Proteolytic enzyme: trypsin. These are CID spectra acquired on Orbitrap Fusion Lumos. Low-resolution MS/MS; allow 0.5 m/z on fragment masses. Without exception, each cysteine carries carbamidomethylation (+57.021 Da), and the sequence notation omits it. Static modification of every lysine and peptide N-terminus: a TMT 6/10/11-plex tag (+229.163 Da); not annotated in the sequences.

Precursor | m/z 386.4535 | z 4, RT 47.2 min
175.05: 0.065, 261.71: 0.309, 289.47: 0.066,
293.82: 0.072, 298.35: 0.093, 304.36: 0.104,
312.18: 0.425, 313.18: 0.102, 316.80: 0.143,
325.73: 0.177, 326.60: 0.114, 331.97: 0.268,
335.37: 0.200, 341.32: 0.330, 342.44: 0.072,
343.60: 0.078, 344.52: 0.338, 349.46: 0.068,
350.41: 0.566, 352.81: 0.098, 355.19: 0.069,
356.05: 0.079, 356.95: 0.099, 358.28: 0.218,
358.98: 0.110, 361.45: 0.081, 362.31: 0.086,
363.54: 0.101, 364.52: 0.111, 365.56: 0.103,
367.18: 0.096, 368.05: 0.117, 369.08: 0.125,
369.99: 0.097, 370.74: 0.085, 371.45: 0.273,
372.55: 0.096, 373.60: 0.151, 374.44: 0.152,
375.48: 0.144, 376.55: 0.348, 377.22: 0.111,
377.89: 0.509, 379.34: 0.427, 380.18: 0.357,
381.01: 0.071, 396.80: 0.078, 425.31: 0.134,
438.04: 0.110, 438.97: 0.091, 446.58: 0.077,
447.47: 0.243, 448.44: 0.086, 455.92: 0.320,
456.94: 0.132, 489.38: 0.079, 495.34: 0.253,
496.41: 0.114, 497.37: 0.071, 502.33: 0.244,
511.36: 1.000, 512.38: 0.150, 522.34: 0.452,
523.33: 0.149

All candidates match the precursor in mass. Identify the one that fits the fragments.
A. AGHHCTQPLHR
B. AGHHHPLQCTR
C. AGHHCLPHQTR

It is A, AGHHCTQPLHR. Matching b and y ions: 20 for A, 10 for B and 11 for C.

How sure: 99%
Peak labels: 511.36: b7++, 350.41: y8+++, 522.34: y4+, 312.18: y2+, 376.55: y6++, 341.32: b7+++, 495.34: b3+, 447.47: b6++ or y7-H2O++, 358.28: b2+, 325.73: y5++, 523.33: y4+ isotope, 425.31: y3+, 496.41: b3+ isotope, 396.80: b5++, 175.05: y1+